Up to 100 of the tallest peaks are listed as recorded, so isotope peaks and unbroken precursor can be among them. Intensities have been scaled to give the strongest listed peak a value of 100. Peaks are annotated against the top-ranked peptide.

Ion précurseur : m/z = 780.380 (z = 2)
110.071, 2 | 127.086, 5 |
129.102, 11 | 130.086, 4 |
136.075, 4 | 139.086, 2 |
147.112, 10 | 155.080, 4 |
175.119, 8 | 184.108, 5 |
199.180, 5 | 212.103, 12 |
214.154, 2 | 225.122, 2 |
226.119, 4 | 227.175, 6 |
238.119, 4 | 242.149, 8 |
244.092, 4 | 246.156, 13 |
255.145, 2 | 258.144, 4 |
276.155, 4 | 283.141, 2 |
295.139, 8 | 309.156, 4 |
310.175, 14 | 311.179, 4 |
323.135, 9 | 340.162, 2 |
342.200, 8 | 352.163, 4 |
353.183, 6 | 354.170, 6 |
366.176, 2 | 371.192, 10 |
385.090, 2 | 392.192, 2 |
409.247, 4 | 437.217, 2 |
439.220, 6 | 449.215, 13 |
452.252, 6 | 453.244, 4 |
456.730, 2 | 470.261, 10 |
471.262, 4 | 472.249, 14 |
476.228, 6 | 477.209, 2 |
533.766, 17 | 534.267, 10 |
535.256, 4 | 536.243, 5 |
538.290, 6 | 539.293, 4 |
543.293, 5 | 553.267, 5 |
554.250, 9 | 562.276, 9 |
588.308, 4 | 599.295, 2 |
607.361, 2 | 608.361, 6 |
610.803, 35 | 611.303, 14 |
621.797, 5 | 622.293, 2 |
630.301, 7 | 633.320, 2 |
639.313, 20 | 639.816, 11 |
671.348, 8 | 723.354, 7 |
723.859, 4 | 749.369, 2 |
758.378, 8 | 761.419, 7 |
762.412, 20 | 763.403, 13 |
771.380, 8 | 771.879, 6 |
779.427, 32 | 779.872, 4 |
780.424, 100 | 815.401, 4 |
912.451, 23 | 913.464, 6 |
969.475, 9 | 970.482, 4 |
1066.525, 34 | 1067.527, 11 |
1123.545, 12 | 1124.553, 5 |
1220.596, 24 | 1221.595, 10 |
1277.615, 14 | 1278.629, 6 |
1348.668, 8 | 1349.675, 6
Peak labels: y1 (175.12); y2 (246.16); y4 (472.25); y5 (543.29); y7 (671.35); y8 (758.38); y9 (815.40); y10 (912.45); y10++ (456.73); y11 (969.48); y12 (1066.53); y12++ (533.77); y13 (1123.55); y13++ (562.28); y14 (1220.60); y14++ (610.80); y15 (1277.62); y15++ (639.31); y16 (1348.67); y17++ (723.35); b2 (212.10); b3 (283.14); b4 (340.16); b5 (437.22); y13-H2O++ (553.27); b6-H2O (476.23); b8-H2O (630.30); a2 (184.11); a3 (255.15); precursor-H2O++ (771.38); int GP-CO (127.09); int GP (155.08); int PAG (226.12); int GPGP (309.16); y12++ 13C (534.27); y14++ 13C (611.30); y15++ 13C (639.82); y17++ 13C (723.86); precursor-H2O++ 13C (771.88); y11 13C (970.48); y12 13C (1067.53); y13 13C (1124.55); y14 13C (1221.60); y15 13C (1278.63); y16 13C (1349.68)
Peptide matches:
#1 [Carbamidomethyl]-GPAGPGPGPGSGAAPEAR (confidence 0.55)
#2 something else (confidence 0.45)
Neutral mass: 1558.745 Da

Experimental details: The sample derives from Mus musculus. Experimental condition: genotype: wild type. Proteins were cut into peptides with trypsin. The spectra come from Q Exactive Plus, and fragmentation was by HCD.